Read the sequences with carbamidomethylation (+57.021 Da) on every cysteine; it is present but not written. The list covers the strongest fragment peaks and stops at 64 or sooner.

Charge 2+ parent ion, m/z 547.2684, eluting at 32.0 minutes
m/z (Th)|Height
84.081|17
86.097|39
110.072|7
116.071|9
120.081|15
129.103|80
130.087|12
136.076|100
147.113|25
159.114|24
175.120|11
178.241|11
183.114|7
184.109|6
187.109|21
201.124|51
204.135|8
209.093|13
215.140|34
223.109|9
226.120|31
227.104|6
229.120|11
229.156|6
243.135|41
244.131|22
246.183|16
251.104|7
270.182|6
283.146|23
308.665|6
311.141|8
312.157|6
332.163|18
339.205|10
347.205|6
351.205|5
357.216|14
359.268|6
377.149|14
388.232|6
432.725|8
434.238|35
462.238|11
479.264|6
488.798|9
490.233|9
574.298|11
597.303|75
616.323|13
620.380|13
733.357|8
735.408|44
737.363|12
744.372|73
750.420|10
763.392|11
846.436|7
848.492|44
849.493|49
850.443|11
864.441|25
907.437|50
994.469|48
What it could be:
1) VSYFYSATR (prob. 99%)
Elemental formula: C51H72N12O15; Mass error: -1.6 ppm; Observed mass: 1092.522 Da
Ion assignments:
ion	m/z
y1	175.120
y3	347.205
y4	434.238
y5	597.303
y6	744.372
y7	907.437
y8	994.469
b2	187.109
b3-18	332.163
a2	159.114
imm(F)	120.081
imm(Y)	136.076
Likely also present: DKLDNFIVK/2 at m/z 546.31, with y1 147.113, b2 244.131, y2 246.183, b3 357.216, y3 359.268, y5 620.380, b6 733.357, y6 735.408, b7 846.436, y7 848.492

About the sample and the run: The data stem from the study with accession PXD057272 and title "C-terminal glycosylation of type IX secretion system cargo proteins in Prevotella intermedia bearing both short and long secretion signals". Source species: Prevotella intermedia ATCC 25611 = DSM 20706. The sample: strain: ATCC 25611; medium: brain-heart infusion and tryptic soy broth with hemin, vitamin K and cysteine; time: 24 h growth. Proteolysis: trypsin. Peptides were fragmented with HCD and the spectra were recorded on Orbitrap Fusion Lumos.